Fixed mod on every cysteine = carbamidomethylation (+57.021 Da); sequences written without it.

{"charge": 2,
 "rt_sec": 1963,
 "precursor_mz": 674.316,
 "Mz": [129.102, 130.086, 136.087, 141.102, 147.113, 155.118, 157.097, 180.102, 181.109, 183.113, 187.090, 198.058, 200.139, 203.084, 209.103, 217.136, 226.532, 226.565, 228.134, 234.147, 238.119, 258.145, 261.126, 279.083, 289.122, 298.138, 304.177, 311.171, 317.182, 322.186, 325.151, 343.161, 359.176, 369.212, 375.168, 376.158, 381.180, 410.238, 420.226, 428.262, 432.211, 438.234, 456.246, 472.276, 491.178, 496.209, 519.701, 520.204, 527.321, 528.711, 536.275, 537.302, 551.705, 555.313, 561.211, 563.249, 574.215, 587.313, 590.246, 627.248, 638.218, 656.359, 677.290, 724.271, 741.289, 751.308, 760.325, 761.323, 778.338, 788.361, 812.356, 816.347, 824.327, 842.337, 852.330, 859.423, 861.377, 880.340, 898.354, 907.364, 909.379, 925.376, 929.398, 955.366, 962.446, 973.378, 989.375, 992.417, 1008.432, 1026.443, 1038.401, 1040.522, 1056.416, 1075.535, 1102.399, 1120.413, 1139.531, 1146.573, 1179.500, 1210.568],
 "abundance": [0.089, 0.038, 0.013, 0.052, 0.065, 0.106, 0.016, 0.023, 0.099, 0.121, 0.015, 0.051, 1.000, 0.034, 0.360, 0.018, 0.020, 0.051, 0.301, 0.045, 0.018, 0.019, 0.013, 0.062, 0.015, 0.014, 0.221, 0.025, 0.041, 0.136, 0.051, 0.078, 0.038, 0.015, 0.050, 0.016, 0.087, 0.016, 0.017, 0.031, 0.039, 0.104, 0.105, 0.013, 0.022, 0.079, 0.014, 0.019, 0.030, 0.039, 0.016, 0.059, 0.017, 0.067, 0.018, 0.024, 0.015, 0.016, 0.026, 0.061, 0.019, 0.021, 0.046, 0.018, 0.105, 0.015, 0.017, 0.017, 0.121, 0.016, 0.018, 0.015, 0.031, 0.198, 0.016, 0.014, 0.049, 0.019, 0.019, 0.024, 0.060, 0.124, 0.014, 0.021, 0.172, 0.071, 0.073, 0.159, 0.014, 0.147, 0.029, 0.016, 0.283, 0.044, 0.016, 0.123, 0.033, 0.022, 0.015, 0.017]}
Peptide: HAIPYDDM(+15.99)LEK
How sure: firm, 99%
PTMs: oxidation on M8 | Formula: C59H90N14O20S | Theoretical neutral mass: 1346.6177 Da | Bond coverage: 6 of 10 | Protein match: ABC-type dipeptide transport system, periplasmic component (Ferpe_0409, H9UAK6) | Protein positions: 308-318 | Observed mass: 1346.617 Da | Peptide ends: one end was not made by the enzyme | Residues whose order the peaks leave open: Y5-D7, M8-E10
Fragment ions: 129.102 [y1-H2O] | 130.086 [y1-NH3] | 147.113 [y1] | 181.109 [a2] | 209.103 [b2] | 258.145 [y2-H2O] | 304.177 [b3-H2O] | 322.186 [b3] | 472.276 [y4-CH4SO] | 536.275 [y4] | 812.356 [b7] | 929.398 [y7] | 962.446 [y8-CH4SO] | 1008.432 [y8-H2O] | 1026.443 [y8] | 1075.535 [y9-CH4SO] | 1139.531 [y9] | 1146.573 [y10-CH4SO] | 1210.568 [y10]

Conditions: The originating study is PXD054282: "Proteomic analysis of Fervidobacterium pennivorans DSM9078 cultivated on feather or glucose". The origin of the sample is Fervidobacterium pennivorans DSM 9078. Recorded for this sample: strain: DSM 9078; genome: CP003260. The enzyme used for digestion was trypsin. These spectra were measured on Orbitrap Exploris 480.